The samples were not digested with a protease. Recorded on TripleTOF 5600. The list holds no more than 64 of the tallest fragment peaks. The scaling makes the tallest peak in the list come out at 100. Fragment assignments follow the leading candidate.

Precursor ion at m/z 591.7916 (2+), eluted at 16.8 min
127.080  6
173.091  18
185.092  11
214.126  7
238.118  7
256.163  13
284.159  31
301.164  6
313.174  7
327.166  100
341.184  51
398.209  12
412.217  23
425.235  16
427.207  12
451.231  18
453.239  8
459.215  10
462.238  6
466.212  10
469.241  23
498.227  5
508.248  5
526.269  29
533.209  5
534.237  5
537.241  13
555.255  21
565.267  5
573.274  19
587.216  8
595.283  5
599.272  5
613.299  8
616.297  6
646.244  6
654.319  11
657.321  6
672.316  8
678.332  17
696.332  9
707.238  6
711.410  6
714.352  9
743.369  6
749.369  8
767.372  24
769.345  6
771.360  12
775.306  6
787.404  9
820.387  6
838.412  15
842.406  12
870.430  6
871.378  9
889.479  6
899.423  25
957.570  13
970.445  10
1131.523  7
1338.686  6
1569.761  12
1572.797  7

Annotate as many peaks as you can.
173.09 [y2], 185.09 [b2], 256.16 [a3], 284.16 [b3], 327.17 [y4], 341.18 [b4], 398.21 [y5], 412.22 [b5], 451.23 [b6-H2O], 469.24 [b6], 508.25 [b7-H2O], 526.27 [b7], 595.28 [b8-H2O], 613.30 [b8], 657.32 [y8], 696.33 [b9-H2O], 714.35 [b9], 767.37 [b10-H2O], 771.36 [y10], 838.41 [b11-H2O], 842.41 [y11], 899.42 [y12]

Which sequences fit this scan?
(+42.01)-AAVGAGGSTAAPGPG [0.99]

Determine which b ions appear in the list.
b2, b3, b4, b5, b6, b7, b8 and b9.

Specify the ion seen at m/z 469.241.
m/z 469.241 is b6: the first 6 residues (AAVGAG), charge 1+.

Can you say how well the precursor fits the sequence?
Theoretical m/z = 591.7911, thus error = +0.8 ppm.